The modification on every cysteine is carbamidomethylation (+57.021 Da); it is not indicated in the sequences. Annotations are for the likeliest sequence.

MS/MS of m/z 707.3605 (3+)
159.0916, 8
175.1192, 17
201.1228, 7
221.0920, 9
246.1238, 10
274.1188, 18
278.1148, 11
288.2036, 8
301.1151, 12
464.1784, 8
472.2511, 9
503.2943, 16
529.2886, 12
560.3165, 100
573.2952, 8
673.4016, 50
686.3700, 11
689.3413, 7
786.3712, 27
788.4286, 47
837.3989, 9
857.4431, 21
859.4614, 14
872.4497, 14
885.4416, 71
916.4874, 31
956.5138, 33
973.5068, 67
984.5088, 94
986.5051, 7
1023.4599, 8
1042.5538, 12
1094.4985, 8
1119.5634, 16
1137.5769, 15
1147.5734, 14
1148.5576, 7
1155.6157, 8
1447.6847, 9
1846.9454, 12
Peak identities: 175.1192 [y1]; 288.2036 [y2]; 503.2943 [y4]; 560.3165 [y5]; 673.4016 [y6]; 788.4286 [y7]; 859.4614 [y8]; 916.4874 [y9]; 973.5068 [y10]; 1846.9454 [y17]; 274.1188 [b2]; 529.2886 [b4]; 786.3712 [b6]; 885.4416 [b7]; 984.5088 [b8]; 1147.5734 [b9]; 1447.6847 [b13]; 246.1238 [a2]; 857.4431 [a7]; 956.5138 [a8]; 221.0920 [int YG]; 278.1148 [int YGG]; 301.1151 [int GGAD]; 159.0916 [imm W]
Possible identities:
1. SWVRPCVVYGGADIGSQLR (99%)
PTMs: only the fixed ones
Elemental formula: C93H146N28O27S
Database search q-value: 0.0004
Observed mass: 2119.060 Da
Order taken from the database: S1-W2, V3-R4, P5-C6, S16-Q17

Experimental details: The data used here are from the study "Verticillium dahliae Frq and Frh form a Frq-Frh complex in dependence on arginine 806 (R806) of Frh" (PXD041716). Organism: Verticillium dahliae JR2. Digestion was done with trypsin. The mass spectrometer used for acquisition was Q Exactive HF. Multiply charged fragments may be listed at their singly charged m/z, since the data were charge-deconvoluted.